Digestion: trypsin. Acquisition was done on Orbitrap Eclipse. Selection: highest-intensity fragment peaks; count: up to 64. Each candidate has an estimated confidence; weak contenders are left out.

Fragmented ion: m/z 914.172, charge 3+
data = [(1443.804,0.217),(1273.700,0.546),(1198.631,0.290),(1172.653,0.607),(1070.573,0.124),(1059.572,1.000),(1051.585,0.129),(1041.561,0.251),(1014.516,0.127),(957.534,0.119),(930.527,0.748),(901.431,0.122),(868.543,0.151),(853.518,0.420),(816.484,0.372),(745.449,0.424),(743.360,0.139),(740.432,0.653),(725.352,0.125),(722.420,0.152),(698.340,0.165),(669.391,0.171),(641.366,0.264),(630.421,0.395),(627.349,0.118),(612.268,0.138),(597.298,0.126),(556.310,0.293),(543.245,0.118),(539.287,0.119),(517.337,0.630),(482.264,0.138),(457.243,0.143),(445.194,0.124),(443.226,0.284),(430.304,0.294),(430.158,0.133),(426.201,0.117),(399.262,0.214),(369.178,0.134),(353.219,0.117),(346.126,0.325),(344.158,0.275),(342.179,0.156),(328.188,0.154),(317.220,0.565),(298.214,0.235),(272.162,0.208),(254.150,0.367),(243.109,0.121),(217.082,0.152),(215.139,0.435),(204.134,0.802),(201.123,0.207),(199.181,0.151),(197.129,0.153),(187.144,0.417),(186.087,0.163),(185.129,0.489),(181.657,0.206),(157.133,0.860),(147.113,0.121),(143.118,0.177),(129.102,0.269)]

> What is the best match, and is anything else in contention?
AILTGGQVISEEVGLTLENADLSLLGK 99%

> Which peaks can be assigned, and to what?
[(129.102, "y1-H2O"), (147.113, "y1"), (157.133, "a2"), (185.129, "b2"), (186.087, "internal-GQ"), (187.144, "internal-LT-CO"), (197.129, "internal-LT-H2O"), (201.123, "internal-IS"), (204.134, "y2"), (215.139, "internal-LT"), (217.082, "internal-SE"), (243.109, "internal-GGQ"), (254.150, "internal-LTG-H2O"), (272.162, "internal-LTG"), (298.214, "b3"), (317.220, "y3"), (342.179, "internal-GGQV"), (344.158, "internal-TGGQ"), (346.126, "internal-SEE"), (399.262, "b4"), (430.158, "internal-ENAD"), (430.304, "y4"), (445.194, "internal-SEEV"), (517.337, "y5"), (630.421, "y6"), (641.366, "b7"), (740.432, "b8"), (745.449, "y7"), (816.484, "y8"), (853.518, "b9"), (930.527, "y9"), (1041.561, "y10-H2O"), (1051.585, "b11-H2O"), (1059.572, "y10"), (1172.653, "y11"), (1198.631, "b12"), (1273.700, "y12"), (1443.804, "y14")]

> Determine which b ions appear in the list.
b2, b3, b4, b7, b8, b9 and b12.

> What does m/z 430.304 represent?
At m/z 430.304 the ion is y4, which denotes the last 4 residues (LLGK), charge 1+.

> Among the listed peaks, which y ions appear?
y1, y2, y3, y4, y5, y6, y7, y8, y9, y10, y11, y12 and y14.